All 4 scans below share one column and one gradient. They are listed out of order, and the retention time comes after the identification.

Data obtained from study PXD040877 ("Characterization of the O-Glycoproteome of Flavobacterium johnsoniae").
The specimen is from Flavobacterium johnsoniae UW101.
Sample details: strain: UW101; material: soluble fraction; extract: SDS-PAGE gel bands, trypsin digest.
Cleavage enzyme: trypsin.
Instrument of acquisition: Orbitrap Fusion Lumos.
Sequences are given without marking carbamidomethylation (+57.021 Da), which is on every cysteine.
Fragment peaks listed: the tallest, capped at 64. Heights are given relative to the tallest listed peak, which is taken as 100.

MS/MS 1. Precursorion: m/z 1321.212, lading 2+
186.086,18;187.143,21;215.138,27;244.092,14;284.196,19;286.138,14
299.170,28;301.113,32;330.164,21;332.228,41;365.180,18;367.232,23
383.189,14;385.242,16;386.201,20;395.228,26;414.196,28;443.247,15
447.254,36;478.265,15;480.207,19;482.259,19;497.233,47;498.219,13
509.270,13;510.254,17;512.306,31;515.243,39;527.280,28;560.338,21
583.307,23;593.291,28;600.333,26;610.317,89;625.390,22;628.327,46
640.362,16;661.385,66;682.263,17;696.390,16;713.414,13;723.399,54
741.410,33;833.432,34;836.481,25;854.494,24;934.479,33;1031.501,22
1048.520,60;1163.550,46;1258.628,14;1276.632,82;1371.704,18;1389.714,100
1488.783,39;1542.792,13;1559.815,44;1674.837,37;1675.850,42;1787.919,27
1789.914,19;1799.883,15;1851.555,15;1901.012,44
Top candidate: TLDQGLILLDAVILN[+0.9840]NTGDTIDGKK
Confidence in the match: 0.98
Peak assignments:
| m/z | ion |
|---|---|
| 186.086 | internal-QG |
| 187.143 | a2 |
| 215.138 | b2 |
| 244.092 | internal-DQ |
| 284.196 | internal-GLI |
| 286.138 | internal-DAV |
| 299.170 | internal-QGL |
| 301.113 | internal-DQG |
| 330.164 | b3 |
| 332.228 | y3 |
| 414.196 | internal-LDQG |
| 447.254 | y4 |
| 497.233 | b5-H2O |
| 498.219 | b5-NH3 |
| 515.243 | b5 |
| 560.338 | y5 |
| 600.333 | a6 |
| 610.317 | b6-H2O |
| 628.327 | b6 |
| 661.385 | y6 |
| 713.414 | a7 |
| 723.399 | b7-H2O |
| 741.410 | b7 |
| 833.432 | y8 |
| 836.481 | b8-H2O |
| 854.494 | b8 |
| 934.479 | y9 |
| 1031.501 | y10-NH3 |
| 1048.520 | y10 |
| 1163.550 | y11 |
| 1258.628 | y12-H2O |
| 1276.632 | y12 |
| 1371.704 | y13-H2O |
| 1389.714 | y13 |
| 1488.783 | y14 |
| 1542.792 | y15-NH3 |
| 1559.815 | y15 |
| 1674.837 | y16 |
| 1675.850 | y16 isotope |
| 1787.919 | y17 |
| 1901.012 | y18 |
RT (min): 48.9

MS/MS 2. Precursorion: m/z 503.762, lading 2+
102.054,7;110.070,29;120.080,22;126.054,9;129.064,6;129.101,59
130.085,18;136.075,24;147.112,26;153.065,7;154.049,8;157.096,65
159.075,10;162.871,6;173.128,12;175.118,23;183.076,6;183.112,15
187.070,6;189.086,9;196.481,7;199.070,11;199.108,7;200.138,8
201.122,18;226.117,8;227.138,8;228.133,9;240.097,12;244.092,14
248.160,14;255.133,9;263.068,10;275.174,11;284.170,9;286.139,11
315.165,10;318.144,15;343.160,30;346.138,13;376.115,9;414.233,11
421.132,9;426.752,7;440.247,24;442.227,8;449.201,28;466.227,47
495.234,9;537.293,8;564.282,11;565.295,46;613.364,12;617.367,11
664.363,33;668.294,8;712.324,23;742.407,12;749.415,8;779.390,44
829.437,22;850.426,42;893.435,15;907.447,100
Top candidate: VGADVVW[+31.9898]TK
Confidence in the match: 0.90
Peak assignments:
| m/z | ion |
|---|---|
| 129.064 | internal-GA |
| 129.101 | a2 |
| 130.085 | y1-NH3 |
| 147.112 | y1 |
| 157.096 | b2 |
| 159.075 | internal-AD-CO |
| 187.070 | internal-AD |
| 200.138 | a3 |
| 228.133 | b3 |
| 244.092 | internal-GAD |
| 248.160 | y2 |
| 286.139 | internal-ADV |
| 315.165 | a4 |
| 318.144 | internal-VW[+31.9898] |
| 343.160 | b4 |
| 414.233 | a5 |
| 442.227 | b5 |
| 449.201 | y3-NH3 |
| 466.227 | y3 |
| 565.295 | y4 |
| 664.363 | y5 |
| 779.390 | y6 |
| 850.426 | y7 |
| 907.447 | y8 |
RT (min): 27.8

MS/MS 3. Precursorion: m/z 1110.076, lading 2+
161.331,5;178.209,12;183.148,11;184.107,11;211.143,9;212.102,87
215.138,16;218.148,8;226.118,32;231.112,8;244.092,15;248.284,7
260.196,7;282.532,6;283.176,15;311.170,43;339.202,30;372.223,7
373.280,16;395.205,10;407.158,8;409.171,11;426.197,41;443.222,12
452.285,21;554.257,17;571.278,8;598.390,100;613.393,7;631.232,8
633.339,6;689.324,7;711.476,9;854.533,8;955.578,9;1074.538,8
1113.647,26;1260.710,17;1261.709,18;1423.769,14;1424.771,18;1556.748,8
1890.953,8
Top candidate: EIPNVDQYFGTTE[+14.0157]LPQLLK
Confidence in the match: 0.90
Peak assignments:
| m/z | ion |
|---|---|
| 215.138 | a2 |
| 260.196 | y2 |
| 311.170 | internal-PNV |
| 339.202 | internal-LPQ |
| 373.280 | y3 |
| 426.197 | internal-PNVD |
| 452.285 | internal-LPQL |
| 554.257 | internal-PNVDQ |
| 598.390 | y5 |
| 711.476 | y6 |
| 854.533 | y7 |
| 955.578 | y8 |
| 1113.647 | y10 |
| 1260.710 | y11 |
| 1261.709 | y11 isotope |
| 1423.769 | y12 |
| 1424.771 | y12 isotope |
RT (min): 47.1

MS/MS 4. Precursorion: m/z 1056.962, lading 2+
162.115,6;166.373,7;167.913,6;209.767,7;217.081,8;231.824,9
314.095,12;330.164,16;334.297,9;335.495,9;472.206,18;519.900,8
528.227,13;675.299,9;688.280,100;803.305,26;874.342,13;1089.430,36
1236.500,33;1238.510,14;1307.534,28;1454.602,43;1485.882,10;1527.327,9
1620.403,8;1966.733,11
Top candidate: LTDSEIFAFSQAN[+0.9840]SEHCR
Confidence in the match: 0.99
Peak assignments:
| m/z | ion |
|---|---|
| 217.081 | internal-TD |
| 330.164 | b3 |
| 472.206 | y3 |
| 528.227 | b5-H2O |
| 688.280 | y5 |
| 803.305 | y6 |
| 874.342 | y7 |
| 1089.430 | y9 |
| 1236.500 | y10 |
| 1307.534 | y11 |
| 1454.602 | y12 |
RT (min): 34.5